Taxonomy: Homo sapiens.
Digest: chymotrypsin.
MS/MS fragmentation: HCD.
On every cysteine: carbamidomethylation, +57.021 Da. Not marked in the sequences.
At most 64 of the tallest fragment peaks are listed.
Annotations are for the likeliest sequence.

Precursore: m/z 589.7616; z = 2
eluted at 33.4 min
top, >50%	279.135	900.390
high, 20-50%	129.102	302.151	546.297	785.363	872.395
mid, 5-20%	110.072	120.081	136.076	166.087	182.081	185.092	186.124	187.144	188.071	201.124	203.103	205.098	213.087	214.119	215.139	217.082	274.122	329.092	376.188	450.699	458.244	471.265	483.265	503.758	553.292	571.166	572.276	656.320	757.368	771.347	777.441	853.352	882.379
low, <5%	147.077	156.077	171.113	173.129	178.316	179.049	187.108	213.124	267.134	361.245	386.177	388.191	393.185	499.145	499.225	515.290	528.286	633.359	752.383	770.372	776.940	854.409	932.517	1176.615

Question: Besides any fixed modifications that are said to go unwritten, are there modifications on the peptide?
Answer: No, none.

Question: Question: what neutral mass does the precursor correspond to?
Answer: By the relation M = (m/z − 1.00728) × 2, M is 1177.509 Da.

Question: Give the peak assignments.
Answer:
136.076,Y immonium
182.081,y_1
185.092,a_2
213.087,b_2
279.135,y_2
386.177,b_6^2
450.699,b_7^2
499.225,b_8^2
656.320,int(PIRCE)
771.347,b_6
785.363,int(PIRCEE)
853.352,y_6
872.395,a_7
882.379,b_7-H2O
900.390,b_7

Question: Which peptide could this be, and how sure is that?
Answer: DPIRCEEPY
Estimated confidence: 0.99

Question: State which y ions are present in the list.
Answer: y1, y2 and y6.